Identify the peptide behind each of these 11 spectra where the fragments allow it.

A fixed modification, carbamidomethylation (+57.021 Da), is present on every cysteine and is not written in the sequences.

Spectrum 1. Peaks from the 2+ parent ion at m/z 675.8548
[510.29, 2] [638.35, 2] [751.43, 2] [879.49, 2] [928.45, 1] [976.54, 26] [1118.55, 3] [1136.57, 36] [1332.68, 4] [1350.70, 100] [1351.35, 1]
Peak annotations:
510.29 → y3+ +K(+72.02)YK
638.35 → y4+ +Q
751.43 → y5+ +L
879.49 → y6+ +Q
976.54 → y7+ +P
1136.57 → y8+ +C
1350.70 → p+
Candidates:
  TICPQLQK(+72.02)YK 0.85
Elemental formula: C60H99N15O18S
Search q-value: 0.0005
Measured neutral mass: 1349.695 Da

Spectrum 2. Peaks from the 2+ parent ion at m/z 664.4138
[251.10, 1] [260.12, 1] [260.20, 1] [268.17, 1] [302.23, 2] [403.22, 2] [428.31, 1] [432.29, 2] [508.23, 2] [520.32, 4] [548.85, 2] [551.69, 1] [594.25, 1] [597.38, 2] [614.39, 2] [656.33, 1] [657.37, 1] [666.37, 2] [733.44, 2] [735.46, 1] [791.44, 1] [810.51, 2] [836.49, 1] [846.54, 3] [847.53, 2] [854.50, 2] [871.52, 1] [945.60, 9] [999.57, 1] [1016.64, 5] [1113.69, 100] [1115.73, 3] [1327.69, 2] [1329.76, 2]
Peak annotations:
733.44 → y6+
846.54 → y7+ +L
945.60 → y8+ +V
1016.64 → y9+ +A
1113.69 → y10+ +P
810.51 → b8+
260.12 → internal-STA
268.17 → internal-PAV
Candidates:
  TLPAVLKSTALK(+86.04) 0.65
  TLPAVLK(+86.04)STALK 0.20
The doubt is over which residue is modified.
Measured neutral mass: 1326.813 Da

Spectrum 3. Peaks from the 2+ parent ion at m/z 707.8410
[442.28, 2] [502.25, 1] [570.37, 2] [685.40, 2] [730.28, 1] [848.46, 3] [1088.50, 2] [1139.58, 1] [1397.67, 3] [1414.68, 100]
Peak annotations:
442.28 → y4+
570.37 → y5+ +K
685.40 → y6+ +D
848.46 → y7+ +Y
1139.58 → y9+ +YQ
730.28 → b5+
1414.68 → p+
Candidates:
  GW(+31.99)YQYDKPLGR 0.40
Measured neutral mass: 1413.667 Da

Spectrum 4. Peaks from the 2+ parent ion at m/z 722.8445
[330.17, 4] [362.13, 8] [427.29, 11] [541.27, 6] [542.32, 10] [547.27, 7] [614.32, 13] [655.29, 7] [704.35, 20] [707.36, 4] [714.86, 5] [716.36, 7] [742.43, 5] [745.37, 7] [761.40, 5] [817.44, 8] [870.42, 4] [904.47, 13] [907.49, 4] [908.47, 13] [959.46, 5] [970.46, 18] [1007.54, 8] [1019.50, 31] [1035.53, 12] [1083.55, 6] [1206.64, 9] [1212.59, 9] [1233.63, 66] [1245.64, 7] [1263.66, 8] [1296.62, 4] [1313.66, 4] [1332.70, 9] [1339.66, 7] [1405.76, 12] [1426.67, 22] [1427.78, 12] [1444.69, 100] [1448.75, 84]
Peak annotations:
655.29 → y5+
970.46 → y7+ +TK(+86.04)
1083.55 → y8+ +I
1212.59 → y9+ +E
362.13 → b3+ +MTE
1296.62 → y10-NH3+
Candidates:
  MTEITK(+86.04)NFCSK 0.40
Measured neutral mass: 1443.674 Da

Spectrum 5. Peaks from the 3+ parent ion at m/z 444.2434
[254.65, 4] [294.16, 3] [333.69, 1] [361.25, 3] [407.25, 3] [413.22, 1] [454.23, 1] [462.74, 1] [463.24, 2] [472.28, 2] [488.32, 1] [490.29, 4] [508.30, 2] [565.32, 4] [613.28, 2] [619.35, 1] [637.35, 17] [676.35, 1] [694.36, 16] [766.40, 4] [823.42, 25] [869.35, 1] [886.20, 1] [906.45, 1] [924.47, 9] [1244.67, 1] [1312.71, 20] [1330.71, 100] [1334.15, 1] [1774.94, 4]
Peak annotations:
361.25 → y2+ +K(+86.04)K
490.29 → y3+ +E
637.35 → y4+ +F
766.40 → y5+ +E
823.42 → y6+ +G
924.47 → y7+ +T
462.74 → y7++
294.16 → b2+ +RH
407.25 → b3+ +L
508.30 → b4+ +T
254.65 → b4++
565.32 → b5+ +G
694.36 → b6+ +E
472.28 → y3-H2O+
619.35 → y4-H2O+
906.45 → y7-H2O+
676.35 → b6-H2O+
1330.71 → p+
Candidates:
  RHLTGEFEK(+86.04)K 0.90
Elemental formula: C59H95N17O18
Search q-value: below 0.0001
Measured neutral mass: 1329.708 Da

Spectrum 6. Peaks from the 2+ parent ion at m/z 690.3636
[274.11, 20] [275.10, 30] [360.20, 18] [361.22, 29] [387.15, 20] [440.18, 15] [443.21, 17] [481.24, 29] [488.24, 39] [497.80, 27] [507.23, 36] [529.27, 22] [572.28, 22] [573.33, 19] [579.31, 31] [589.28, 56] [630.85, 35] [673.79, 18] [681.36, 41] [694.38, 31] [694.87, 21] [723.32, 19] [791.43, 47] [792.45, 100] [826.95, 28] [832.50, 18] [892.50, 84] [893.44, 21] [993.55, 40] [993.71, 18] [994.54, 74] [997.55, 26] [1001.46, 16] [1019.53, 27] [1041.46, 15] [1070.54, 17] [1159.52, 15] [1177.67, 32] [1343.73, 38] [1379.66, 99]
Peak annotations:
694.38 → y4+
791.43 → y5+ +P
892.50 → y6+ +T
993.55 → y7+ +T
1177.67 → y9+ +AL
274.11 → b3+ +SDA
488.24 → b5+ +LT
589.28 → b6+ +T
681.36 → p-H2O++
Candidates:
  SDALTTPWK(+86.04)FK 0.65
  SDALTTPWKFK(+86.04) 0.25
The doubt is over which residue is modified.
Measured neutral mass: 1378.713 Da

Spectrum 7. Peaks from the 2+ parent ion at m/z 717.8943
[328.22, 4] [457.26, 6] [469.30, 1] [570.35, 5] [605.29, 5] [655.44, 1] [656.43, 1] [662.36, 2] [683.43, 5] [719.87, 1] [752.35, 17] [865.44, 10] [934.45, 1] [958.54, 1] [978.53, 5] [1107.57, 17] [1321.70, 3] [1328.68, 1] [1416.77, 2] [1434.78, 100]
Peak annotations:
605.29 → y5+
752.35 → y6+ +F
865.44 → y7+ +I
978.53 → y8+ +L
1107.57 → y9+ +E
1321.70 → y10+ +K(+86.04)
328.22 → b2+ +LK(+86.04)
457.26 → b3+ +E
570.35 → b4+ +L
683.43 → b5+ +I
655.44 → a5+
1434.78 → p+
Candidates:
  LK(+86.04)ELIFEETAR 0.90
Elemental formula: C65H107N15O21
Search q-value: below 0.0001
Measured neutral mass: 1433.774 Da

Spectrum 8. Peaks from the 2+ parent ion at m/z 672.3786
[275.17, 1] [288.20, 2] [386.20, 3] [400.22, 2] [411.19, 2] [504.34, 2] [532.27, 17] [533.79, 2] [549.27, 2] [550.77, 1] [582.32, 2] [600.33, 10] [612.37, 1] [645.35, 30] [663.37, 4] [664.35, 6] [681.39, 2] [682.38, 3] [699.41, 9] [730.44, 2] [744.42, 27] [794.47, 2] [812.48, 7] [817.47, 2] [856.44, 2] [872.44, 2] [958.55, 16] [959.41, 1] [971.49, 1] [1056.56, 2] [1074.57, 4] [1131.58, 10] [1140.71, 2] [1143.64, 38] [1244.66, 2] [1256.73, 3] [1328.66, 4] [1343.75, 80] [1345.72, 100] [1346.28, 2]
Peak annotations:
288.20 → y2+ +LR
532.27 → y4+ +DE
645.35 → y5+ +L
744.42 → y6+ +V
958.55 → y7+ +K(+86.04)
1143.64 → y9+ +GQ
1256.73 → y10+ +L
386.20 → b4+
600.33 → b5+ +K(+86.04)
699.41 → b6+ +V
812.48 → b7+ +L
1056.56 → b9+ +DE
400.22 → y3-NH3+
582.32 → b5-H2O+
681.39 → b6-H2O+
682.38 → b6-NH3+
794.47 → b7-H2O+
663.37 → p-H2O++
1343.75 → p+
Candidates:
  SLGQK(+86.04)VLDELR 0.90
Elemental formula: C58H102N16O20
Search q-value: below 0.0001
Measured neutral mass: 1342.743 Da

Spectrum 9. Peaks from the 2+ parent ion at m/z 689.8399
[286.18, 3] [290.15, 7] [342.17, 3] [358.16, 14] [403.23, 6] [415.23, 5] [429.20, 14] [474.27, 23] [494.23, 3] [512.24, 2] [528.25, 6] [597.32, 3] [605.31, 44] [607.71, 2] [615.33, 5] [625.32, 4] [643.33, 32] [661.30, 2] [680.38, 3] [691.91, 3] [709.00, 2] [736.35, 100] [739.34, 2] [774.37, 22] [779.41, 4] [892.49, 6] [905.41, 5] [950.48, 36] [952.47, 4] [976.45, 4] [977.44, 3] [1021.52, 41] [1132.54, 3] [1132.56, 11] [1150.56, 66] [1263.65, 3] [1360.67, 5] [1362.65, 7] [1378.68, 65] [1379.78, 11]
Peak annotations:
290.15 → y2+ +DR
403.23 → y3+ +L
474.27 → y4+ +A
605.31 → y5+ +M
736.35 → y6+ +M
950.48 → y7+ +K(+86.04)
1021.52 → y8+ +A
1150.56 → y9+ +E
1263.65 → y10+ +I
358.16 → b3+ +DIE
429.20 → b4+ +A
643.33 → b5+ +K(+86.04)
774.37 → b6+ +M
905.41 → b7+ +M
976.45 → b8+ +A
1132.56 → y9-H2O+
625.32 → b5-H2O+
1378.68 → p+
286.18 → internal-AK(+86.04)
Candidates:
  DIEAK(+86.04)MMALDR 0.90
Elemental formula: C57H99N15O20S2
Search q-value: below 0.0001
Measured neutral mass: 1377.665 Da

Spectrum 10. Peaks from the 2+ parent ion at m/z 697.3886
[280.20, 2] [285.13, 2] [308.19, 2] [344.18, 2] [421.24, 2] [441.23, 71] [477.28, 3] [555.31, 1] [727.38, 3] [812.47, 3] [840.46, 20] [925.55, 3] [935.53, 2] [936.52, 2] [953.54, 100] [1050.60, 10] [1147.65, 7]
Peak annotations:
344.18 → y3+ +PID
441.23 → y4+ +P
285.13 → b2+ +HF
727.38 → b5+ +IDK(+86.04)
840.46 → b6+ +L
953.54 → b7+ +L
477.28 → b7++
1050.60 → b8+ +P
1147.65 → b9+ +P
935.53 → b7-H2O+
936.52 → b7-NH3+
812.47 → a6+
925.55 → a7+
Candidates:
  HFIDK(+86.04)LLPPID 0.90
Elemental formula: C67H104N14O18
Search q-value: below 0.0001
Measured neutral mass: 1392.763 Da

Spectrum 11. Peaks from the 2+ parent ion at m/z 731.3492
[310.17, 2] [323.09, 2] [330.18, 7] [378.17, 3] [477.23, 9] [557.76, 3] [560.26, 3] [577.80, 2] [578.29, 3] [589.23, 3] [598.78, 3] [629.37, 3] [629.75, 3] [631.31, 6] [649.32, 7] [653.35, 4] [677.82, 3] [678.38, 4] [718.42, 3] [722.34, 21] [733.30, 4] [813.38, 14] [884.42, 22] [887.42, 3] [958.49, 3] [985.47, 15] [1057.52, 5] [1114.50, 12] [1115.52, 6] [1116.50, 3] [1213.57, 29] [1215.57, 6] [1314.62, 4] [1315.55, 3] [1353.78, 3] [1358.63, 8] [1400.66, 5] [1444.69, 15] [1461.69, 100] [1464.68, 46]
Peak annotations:
653.35 → y4+
813.38 → y5+ +C
884.42 → y6+ +A
985.47 → y7+ +T
1114.50 → y8+ +E
557.76 → y8++
1213.57 → y9+ +V
1314.62 → y10+ +T
477.23 → b4+
578.29 → b5+ +T
649.32 → b6+ +A
598.78 → y9-NH3++
330.18 → b3-H2O+
560.26 → b5-H2O+
631.31 → b6-H2O+
722.34 → p-H2O++
1461.69 → p+
Candidates:
  FTVETACK(+86.04)EYK 0.90
Elemental formula: C65H100N14O22S
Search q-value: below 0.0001
Measured neutral mass: 1460.684 Da

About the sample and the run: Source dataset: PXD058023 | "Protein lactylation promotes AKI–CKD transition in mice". The sample analysed here came from Mus musculus. Enzyme used for proteolysis: trypsin. Data were collected on timsTOF Pro. Fragment peaks have been charge-reduced to 1+ wherever their charge could be determined.